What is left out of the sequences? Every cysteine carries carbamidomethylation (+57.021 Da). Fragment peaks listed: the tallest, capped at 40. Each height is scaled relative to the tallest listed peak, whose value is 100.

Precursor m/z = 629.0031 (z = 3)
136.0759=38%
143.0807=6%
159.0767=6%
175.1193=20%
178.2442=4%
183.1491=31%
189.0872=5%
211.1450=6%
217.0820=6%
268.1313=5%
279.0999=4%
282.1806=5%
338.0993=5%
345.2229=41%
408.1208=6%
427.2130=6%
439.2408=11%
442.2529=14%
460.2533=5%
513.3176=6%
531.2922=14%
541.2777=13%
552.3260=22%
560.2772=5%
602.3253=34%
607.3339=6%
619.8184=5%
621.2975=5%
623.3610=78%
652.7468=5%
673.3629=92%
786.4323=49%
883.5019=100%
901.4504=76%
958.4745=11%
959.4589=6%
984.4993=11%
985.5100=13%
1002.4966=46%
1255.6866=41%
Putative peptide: RAPNLAYDTPIAAADGLR (99%)
PTMs: none; Monoisotopic mass: 1883.9854 Da; Bonds covered: 12 of 17; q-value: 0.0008; Order not shown by the fragments: R1-N4, P10-I11, G16-L17
Labelled peaks: [(883.5019, "y9"), (673.3629, "y7"), (623.3610, "b6"), (901.4504, "b8"), (786.4323, "b7"), (1002.4966, "b9"), (345.2229, "y3"), (136.0759, "immonium Y"), (602.3253, "y6"), (183.1491, "internal PI-CO"), (552.3260, "b5"), (175.1193, "y1"), (531.2922, "y5"), (442.2529, "y9^2"), (985.5100, "b9-H2O isotope"), (541.2777, "b10-H2O^2"), (984.4993, "b9-H2O"), (439.2408, "b4"), (143.0807, "internal AA"), (211.1450, "internal PI"), (217.0820, "internal DT"), (189.0872, "internal DT-CO"), (460.2533, "y4"), (282.1806, "internal PIA"), (279.0999, "internal YD")]

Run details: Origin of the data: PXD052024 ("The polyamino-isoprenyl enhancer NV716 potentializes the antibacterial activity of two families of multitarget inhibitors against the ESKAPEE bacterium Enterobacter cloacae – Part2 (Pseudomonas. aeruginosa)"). Source species: Pseudomonas aeruginosa BWHPSA046. Sample conditions: strain: PAO1; material: total cell lysate; extract: streptavidin enrichment of desthiobiotin-clicked proteins. Digestion protease: trypsin. Instrument | Q Exactive Plus. Where isotope peaks gave a fragment's charge, it was converted to its singly charged m/z.